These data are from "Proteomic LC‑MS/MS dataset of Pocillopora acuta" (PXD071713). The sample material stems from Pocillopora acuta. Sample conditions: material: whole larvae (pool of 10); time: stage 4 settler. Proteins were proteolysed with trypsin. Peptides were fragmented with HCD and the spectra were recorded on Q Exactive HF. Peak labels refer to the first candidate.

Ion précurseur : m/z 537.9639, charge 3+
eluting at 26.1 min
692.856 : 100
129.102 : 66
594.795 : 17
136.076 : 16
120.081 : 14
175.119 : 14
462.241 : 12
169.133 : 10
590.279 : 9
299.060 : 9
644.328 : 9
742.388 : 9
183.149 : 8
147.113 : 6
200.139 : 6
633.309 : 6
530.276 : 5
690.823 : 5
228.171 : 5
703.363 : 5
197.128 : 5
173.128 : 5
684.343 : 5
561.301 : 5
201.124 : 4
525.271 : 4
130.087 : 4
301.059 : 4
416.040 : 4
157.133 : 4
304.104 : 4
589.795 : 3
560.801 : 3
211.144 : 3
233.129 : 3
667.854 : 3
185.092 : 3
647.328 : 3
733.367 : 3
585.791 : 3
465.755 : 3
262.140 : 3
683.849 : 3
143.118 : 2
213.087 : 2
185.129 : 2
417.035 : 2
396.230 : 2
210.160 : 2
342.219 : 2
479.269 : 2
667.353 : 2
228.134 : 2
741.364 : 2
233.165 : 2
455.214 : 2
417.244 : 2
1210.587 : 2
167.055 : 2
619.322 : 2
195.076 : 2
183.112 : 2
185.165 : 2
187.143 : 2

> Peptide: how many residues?
The peptide has 13 residues.

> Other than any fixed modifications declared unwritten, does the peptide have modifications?
Modifications to report: none.

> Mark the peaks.
175.119,y1 +R
465.755,y7²⁺
530.276,y8²⁺ +E
594.795,y9²⁺ +E
644.328,y10²⁺ +V
692.856,y11²⁺ +P
462.241,y11³⁺
742.388,y12²⁺ +V
228.171,b2 +KV
585.791,y9-H2O²⁺
683.849,y11-H2O²⁺
684.343,y11-NH3²⁺
210.160,b2-H2O
211.144,b2-NH3
455.214,int PVEE

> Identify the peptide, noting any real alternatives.
KVPVEEVEEEIRR
P(correct): 0.99